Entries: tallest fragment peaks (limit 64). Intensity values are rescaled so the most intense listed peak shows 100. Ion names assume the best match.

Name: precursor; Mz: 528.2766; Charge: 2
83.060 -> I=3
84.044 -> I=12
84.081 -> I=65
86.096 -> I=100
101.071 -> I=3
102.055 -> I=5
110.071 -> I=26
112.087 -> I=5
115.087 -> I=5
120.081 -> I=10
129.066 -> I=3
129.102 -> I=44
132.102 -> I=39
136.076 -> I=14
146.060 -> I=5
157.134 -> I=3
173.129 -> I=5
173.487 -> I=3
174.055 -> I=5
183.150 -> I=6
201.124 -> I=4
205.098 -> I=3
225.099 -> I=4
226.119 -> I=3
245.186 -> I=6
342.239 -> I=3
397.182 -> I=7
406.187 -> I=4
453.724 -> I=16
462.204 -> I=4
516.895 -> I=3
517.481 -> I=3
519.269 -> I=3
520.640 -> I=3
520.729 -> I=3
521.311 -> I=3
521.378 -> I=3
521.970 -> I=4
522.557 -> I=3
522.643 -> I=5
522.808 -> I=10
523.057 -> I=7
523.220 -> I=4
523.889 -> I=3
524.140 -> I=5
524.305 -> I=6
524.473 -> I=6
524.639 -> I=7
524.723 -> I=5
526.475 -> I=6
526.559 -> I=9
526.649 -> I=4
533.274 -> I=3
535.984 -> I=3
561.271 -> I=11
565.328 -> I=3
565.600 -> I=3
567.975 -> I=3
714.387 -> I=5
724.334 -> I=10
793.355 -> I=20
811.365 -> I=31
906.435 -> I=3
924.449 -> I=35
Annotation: 132.102 y1, 245.186 y2, 462.204 b4, 561.271 b5, 724.334 b6, 811.365 b7, 406.187 b7++, 924.449 b8, 793.355 b7-H2O, 397.182 b7-H2O++, 906.435 b8-H2O, 453.724 b8-H2O++, 533.274 a5, 519.269 prec-H2O++, 173.129 internal-SI-CO, 201.124 internal-SI, 84.081 Imm-K-NH3, 86.096 Imm-L/I, 136.076 Imm-Y
Assignment: KMSDVYSIL
P(correct): 0.99
Formula: C47H78N10O15S; Calculated monoisotopic mass: 1054.5369 Da; Protein's organism: Homo sapiens; Precursor neutral mass: 1054.539 Da; Order taken from the database: K1-D4

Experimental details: The sample comes from Homo sapiens. Recorded for this sample: run type: fraction series; strain: SK-N-MC expressing HLA-A*02:01; material: cells; health: Ewing sarcoma; treatment: interferon gamma; dose: 100 IU/mL; time: 24 h; extract: HLA class I peptides (bb7.2 immunoprecipitation); fraction: 5. No protease step here; the peptides were measured undigested. Note that the data were acquired on Orbitrap Fusion with HCD fragmentation.